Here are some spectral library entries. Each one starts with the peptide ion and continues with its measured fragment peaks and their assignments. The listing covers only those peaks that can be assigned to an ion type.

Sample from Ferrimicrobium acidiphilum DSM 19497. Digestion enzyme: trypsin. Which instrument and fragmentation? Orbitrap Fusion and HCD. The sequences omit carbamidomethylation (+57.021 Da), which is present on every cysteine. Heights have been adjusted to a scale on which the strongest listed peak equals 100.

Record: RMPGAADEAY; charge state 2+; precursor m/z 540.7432
-----
899.409	74 b9
871.407	24 a9
828.371	100 b8
699.327	60 b7
584.300	27 b6
513.259	17 b5
288.152	13 b2
253.118	16 y2
245.076	15 int(DE)
182.081	61 y1
136.076	27 imm(Y)
-----
Reliability: very high, 99%

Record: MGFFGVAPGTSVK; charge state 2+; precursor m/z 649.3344
-----
1166.632	15 y12
962.533	57 y10
815.466	100 y9
758.443	19 y8
659.376	61 y7
640.332	6 p-H2O^2+
639.298	4 b6
611.302	9 a6
588.337	57 y6
540.226	5 b5
512.232	6 a5
481.771	5 y10^2+
336.139	39 b3
308.144	6 a3
189.069	10 b2
129.102	3 y1-H2O
120.081	38 imm(F)
-----
Reliability: very high, 99%

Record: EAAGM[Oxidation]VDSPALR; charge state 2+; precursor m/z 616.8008
-----
961.479	46 y9
897.475	27 y9-CH4SO
757.423	96 y7
658.354	100 y6
543.326	58 y5
458.170	32 b5-H2O
456.295	18 y4
311.137	30 b4-H2O
201.086	21 b2
175.119	16 y1
-----
Reliability: very high, 99%

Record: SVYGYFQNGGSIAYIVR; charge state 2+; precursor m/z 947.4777
-----
1544.786	38 y14
1324.710	67 y12
1177.632	66 y11
1049.580	100 y10
935.532	48 y9
878.521	28 y8
854.430	25 y15^2+
621.374	21 y5
552.243	14 b5-H2O
550.339	14 y4
387.274	19 y3
175.118	12 y1
-----
Reliability: very high, 99%

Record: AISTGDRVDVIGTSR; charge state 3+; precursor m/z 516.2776
-----
915.462	2 b9
747.406	2 y7
681.853	100 y13^2+
672.853	5 y13-H2O^2+
638.337	8 y12^2+
632.375	2 y6
587.813	8 y11^2+
533.306	2 y5
501.790	4 y9^2+
420.220	4 y4
272.165	6 b3
262.149	2 y2
185.128	7 b2
175.118	2 y1
157.133	21 a2
-----
Reliability: very high, 99%